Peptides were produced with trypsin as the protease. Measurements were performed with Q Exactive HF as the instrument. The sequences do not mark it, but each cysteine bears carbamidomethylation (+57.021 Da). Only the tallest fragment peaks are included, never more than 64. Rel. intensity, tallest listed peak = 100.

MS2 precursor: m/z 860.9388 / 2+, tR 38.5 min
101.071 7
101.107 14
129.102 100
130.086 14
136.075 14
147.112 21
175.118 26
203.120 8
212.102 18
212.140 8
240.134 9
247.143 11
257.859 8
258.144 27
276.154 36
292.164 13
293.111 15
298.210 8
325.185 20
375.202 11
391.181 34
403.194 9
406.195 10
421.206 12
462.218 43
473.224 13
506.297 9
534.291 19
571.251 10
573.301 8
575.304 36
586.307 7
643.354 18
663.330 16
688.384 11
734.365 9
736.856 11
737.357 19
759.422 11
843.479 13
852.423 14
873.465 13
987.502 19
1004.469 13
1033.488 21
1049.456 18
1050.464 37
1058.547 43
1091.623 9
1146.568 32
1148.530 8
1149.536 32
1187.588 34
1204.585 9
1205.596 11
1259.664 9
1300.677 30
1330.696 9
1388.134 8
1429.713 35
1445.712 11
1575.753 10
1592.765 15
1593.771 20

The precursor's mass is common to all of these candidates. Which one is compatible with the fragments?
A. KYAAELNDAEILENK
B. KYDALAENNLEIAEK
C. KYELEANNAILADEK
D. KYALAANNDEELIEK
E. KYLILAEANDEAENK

Answer: C, KYELEANNAILADEK. Matched ions (b and y): 4 for A, 6 for B, 24 for C, 6 for D and 4 for E.

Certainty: 99%
Peak labels:
* 101.107 = a1
* 129.102 = y1-H2O
* 130.086 = y1-NH3
* 136.075 = Imm-Y
* 147.112 = y1
* 258.144 = y2-H2O
* 276.154 = y2
* 292.164 = b2
* 293.111 = internal-YE
* 298.210 = internal-AIL
* 391.181 = y3
* 403.194 = b3-H2O
* 406.195 = internal-YEL
* 421.206 = b3
* 462.218 = y4
* 473.224 = b8-NH3²⁺
* 506.297 = a4
* 534.291 = b4
* 575.304 = y5
* 663.330 = b5
* 688.384 = y6
* 734.365 = b6
* 759.422 = y7
* 852.423 = p-NH3²⁺
* 873.465 = y8
* 987.502 = y9
* 1033.488 = b9
* 1058.547 = y10
* 1146.568 = b10
* 1187.588 = y11
* 1259.664 = b11
* 1300.677 = y12
* 1330.696 = b12
* 1429.713 = y13
* 1445.712 = b13
* 1575.753 = y14-NH3
* 1592.765 = y14
* 1593.771 = y14 13C